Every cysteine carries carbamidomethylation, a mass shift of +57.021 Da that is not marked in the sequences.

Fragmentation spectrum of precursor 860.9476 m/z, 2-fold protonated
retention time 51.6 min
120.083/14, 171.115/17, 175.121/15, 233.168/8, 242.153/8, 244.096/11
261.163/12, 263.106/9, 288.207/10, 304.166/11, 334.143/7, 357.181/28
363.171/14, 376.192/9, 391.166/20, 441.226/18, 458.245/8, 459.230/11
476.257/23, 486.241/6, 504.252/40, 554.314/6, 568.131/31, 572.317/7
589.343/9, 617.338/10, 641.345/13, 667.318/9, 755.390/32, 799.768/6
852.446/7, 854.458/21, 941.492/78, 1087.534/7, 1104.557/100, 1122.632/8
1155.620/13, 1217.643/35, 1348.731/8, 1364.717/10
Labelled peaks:
120.083,imm(F)
171.115,b2
175.121,y1
233.168,internal FL-CO
242.153,b3
244.096,internal GAD
261.163,internal FL
263.106,internal DF
304.166,y2
334.143,internal ADF
357.181,b4
376.192,internal DFL
391.166,internal GADF
441.226,y3
476.257,a5
486.241,b5-H2O
504.252,b5
554.314,y4
589.343,a6
617.338,b6
641.345,y5
755.390,y6
854.458,y7
941.492,y8
1087.534,y9-NH3
1104.557,y9
1217.643,y10
1364.717,y11
Top candidate: IGADFLYSVNSLHER - 99%
Modified residues: none
Elemental formula: C77H117N21O24
Theoretical neutral mass: 1719.8580 Da
Precursor error: +13.1 ppm
Backbone bonds with an ion: 13 of 14
Neutral mass: 1719.881 Da
Residues whose order the peaks leave open: I1-G2

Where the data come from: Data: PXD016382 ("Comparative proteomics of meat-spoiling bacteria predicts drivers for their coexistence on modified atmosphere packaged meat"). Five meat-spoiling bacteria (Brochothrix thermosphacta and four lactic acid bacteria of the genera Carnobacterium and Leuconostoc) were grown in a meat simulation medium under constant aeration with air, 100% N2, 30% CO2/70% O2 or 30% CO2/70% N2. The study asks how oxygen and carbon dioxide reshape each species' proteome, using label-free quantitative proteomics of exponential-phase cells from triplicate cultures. Recorded for this sample: material: bacterial cells; medium: meat simulation medium; time: exponential growth phase. Digestion of the proteins employed trypsin. Recorded with HCD fragmentation (instrument: Q Exactive HF-X).